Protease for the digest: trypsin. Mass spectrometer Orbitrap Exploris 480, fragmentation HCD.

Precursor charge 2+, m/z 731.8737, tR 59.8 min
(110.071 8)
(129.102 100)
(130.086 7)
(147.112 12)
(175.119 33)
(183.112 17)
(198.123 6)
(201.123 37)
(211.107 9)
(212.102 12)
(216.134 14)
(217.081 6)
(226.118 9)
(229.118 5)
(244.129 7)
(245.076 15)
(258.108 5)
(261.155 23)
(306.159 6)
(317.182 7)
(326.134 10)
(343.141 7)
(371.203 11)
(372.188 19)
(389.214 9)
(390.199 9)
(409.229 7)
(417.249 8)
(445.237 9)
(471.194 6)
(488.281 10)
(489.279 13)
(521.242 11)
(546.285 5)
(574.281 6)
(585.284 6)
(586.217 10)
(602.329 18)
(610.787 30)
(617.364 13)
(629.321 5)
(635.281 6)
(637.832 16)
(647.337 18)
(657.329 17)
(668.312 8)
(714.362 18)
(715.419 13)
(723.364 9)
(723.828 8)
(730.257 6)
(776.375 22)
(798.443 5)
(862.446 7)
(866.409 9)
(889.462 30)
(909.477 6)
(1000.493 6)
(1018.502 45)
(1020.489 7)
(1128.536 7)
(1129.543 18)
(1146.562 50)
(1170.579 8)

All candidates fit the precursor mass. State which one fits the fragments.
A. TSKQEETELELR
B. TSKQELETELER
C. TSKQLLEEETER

B

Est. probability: 0.99
What each peak is:
1146.562,y9
1018.502,y8
175.119,y1
889.462,y7
776.375,y6
647.337,y5
1129.543,y9-17
637.832,y10^2
723.364,p-17^2
445.237,b4
417.249,y3
317.182,b3
574.281,b5
1000.493,y8-18
629.321,y5-18
546.285,y4
Probably mixed in: EVDEQM(ox)LNVQNK (2+, m/z 731.85): y1 147.112, b2 229.118, y2 261.155, y3 389.214, y4 488.281, y5 602.329, y7 862.446